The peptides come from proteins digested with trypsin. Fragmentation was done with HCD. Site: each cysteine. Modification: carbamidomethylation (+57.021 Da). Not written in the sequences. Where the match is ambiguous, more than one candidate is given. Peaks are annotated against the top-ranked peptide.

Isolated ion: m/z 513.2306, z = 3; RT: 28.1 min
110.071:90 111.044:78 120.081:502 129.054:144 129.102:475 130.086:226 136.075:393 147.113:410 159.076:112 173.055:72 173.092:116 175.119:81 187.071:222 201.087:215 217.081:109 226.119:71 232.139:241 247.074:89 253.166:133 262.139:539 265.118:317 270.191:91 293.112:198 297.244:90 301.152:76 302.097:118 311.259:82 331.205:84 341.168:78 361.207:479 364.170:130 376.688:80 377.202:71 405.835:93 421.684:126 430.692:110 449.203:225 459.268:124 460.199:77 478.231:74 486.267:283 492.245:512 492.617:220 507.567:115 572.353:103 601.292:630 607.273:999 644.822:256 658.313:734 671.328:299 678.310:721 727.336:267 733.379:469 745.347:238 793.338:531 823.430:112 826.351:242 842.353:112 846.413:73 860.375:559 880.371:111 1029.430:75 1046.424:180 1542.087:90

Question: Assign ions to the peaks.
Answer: y(1) +K at 147.113 | y(2) +D at 262.139 | y(3) +V at 361.207 | y(4) +M at 492.245 | y(5) +D at 607.273 | y(6) +A at 678.310 | y(7) +D at 793.338 | y(8) +S at 880.371 | b(2) +LR at 270.191 | b(4) +SE at 486.267 | b(5) +N(deam) at 601.292 | b(5)++ at 301.152 | b(6) +G at 658.313 | b(7) +S at 745.347 | b(8) +D at 860.375 | b(8)++ at 430.692 | b(10) +AD at 1046.424 | y(1)-H2O at 129.102 | y(1)-NH3 at 130.086 | y(9)-H2O++ at 460.199 | b(2)-NH3 at 253.166 | b(7)-H2O at 727.336 | b(7)-H2O++ at 364.170 | b(8)-H2O at 842.353 | b(8)-H2O++ at 421.684 | internal-DA-CO at 159.076 | internal-N(deam)G at 173.055 | internal-DA at 187.071 | internal-SE at 217.081 | internal-DM at 247.074 | internal-EN(deam)G at 302.097

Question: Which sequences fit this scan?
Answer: LRSEN(deam)GSDADMVDK, 0.99

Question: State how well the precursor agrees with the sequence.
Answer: Against the calculated m/z of 513.2315, the error is -1.7 ppm.

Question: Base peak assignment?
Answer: m/z 607.273 represents y(5), namely the last 5 residues (DMVDK), charge 1+.

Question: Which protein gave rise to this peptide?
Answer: Zinc finger matrin-type protein 4 (ZMAT4, Q9H898), residues 60 to 73.

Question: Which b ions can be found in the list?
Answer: b2, b4, b5, b6, b7, b8 and b10.